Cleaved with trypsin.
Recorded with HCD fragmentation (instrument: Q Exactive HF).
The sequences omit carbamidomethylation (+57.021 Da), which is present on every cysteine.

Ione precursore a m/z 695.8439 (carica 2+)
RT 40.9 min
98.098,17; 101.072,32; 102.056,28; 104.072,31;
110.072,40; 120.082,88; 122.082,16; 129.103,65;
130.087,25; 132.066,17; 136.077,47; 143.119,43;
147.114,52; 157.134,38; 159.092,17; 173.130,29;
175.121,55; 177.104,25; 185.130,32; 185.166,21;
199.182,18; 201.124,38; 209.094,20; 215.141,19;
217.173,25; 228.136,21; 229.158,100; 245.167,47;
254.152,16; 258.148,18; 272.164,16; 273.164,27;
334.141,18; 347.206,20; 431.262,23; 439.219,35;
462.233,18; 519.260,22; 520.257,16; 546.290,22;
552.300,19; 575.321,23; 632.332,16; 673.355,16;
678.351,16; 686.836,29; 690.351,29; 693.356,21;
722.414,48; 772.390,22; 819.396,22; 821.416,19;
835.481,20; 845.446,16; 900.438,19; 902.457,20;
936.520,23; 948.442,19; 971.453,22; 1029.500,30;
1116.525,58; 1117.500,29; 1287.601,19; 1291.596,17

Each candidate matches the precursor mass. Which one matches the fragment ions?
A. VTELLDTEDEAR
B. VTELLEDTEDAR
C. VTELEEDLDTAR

It's C: VTELEEDLDTAR. b and y ions that find a matching peak: 4 for A, 4 for B and 9 for C.

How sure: confident, 99%
Matched peaks: {"Imm-E": 102.056, "a2+": 173.130, "y1+": 175.121, "b2+": 201.124, "y3+": 347.206, "y4+": 462.233, "y5+": 575.321, "p-H2O++": 686.836, "y6+": 690.351, "y7+": 819.396, "y8+": 948.442, "y11+": 1291.596}